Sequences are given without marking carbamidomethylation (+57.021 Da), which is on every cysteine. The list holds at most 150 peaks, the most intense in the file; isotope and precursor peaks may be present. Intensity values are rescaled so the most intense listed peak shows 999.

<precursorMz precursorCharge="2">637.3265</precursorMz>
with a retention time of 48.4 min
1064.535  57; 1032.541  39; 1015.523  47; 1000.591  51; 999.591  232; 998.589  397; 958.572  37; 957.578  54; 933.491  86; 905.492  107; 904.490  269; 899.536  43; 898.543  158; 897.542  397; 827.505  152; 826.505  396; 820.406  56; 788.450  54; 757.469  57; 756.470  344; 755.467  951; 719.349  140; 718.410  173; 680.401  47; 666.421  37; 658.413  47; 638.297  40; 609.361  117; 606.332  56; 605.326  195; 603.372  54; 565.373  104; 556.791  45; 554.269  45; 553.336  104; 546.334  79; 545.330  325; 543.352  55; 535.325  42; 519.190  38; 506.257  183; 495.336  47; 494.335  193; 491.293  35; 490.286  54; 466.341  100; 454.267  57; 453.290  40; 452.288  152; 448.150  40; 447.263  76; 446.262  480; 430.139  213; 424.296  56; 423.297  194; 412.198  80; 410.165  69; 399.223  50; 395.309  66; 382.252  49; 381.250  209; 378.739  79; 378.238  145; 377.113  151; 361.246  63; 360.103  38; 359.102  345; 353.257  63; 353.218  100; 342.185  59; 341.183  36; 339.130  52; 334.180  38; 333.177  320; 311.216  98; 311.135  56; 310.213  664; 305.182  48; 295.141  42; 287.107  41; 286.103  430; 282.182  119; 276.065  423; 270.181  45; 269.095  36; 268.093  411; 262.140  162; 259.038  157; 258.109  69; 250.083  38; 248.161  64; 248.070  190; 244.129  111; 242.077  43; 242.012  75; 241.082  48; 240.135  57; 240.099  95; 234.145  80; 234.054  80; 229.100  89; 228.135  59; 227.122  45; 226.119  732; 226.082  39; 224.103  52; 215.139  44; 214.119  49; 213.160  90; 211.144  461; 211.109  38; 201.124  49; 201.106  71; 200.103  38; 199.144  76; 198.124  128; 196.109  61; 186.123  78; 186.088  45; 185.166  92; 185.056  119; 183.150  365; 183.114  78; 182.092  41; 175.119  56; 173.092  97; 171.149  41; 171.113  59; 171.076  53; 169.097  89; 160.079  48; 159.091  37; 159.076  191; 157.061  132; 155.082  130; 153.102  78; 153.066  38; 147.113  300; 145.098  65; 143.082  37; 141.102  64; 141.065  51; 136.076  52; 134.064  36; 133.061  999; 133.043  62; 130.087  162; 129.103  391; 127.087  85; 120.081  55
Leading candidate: DCTAAPIVIADK [0.99]
Elemental formula: C54H92N14O19S
Share of listed intensity explained: 47%
Measured neutral mass: 1272.638 Da
Matched peaks:
| m/z | ion |
|---|---|
| 755.467 | y7+ |
| 310.213 | internal PIV |
| 446.262 | y4+ |
| 276.065 | b2+ |
| 998.589 | y10+ |
| 897.542 | y9+ |
| 826.505 | y8+ |
| 129.103 | y1-H2O+ |
| 359.102 | b3-H2O+ |
| 756.470 | y7+ isotope |
| 545.330 | y5+ |
| 333.177 | y3+ |
| 147.113 | y1+ |
| 999.591 | y10+ isotope |
| 430.139 | b4-H2O+ |
| 381.250 | internal APIV |
| 423.297 | internal PIVI |
| 494.335 | internal PIVIA |
| 248.070 | a2+ |
| 130.087 | y1-NH3+ |
| 262.140 | y2+ |
| 898.543 | y9+ isotope |
| 827.505 | y8+ isotope |
| 377.113 | b3+ |
| 378.238 | y7++ |
| 282.182 | internal API |
| 609.361 | internal PIVIAD |
| 244.129 | y2-H2O+ |
| 353.218 | internal AAPI |
| 311.216 | internal PIV isotope |
| 546.334 | y5+ isotope |
| 378.739 | y7++ isotope |
| 447.263 | y4+ isotope |
| 133.043 | immonium C(cam) |
| 240.135 | internal AAP |
| 757.469 | y7+ 2nd isotope |
| 424.296 | internal PIVI isotope |
| 1000.591 | y10+ 2nd isotope |
| 399.223 | internal VIAD |
| 382.252 | internal APIV isotope |
| 658.413 | y6+ |
| 495.336 | internal PIVIA isotope |
| 448.150 | b4+ |
| 334.180 | y3+ isotope |
| 360.103 | b3-H2O+ isotope |
| 519.190 | b5+ |
| 341.183 | internal TAAP |

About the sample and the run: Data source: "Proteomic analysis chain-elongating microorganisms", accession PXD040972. Cell pellets lysed by bead beating in TEAB/NaDOC/B-PER, TCA precipitation, reduction, alkylation, trypsin digestion, HLB SPE; nanoLC C18 (EASY-nLC 1200) with Q Exactive Plus Orbitrap, DDA top 10, label-free quantification. Sample details: organism: Clostridium kluyveri-dominated enrichment culture; material: cell pellet; medium: mineral medium. Digest: trypsin. Fragmentation method: HCD.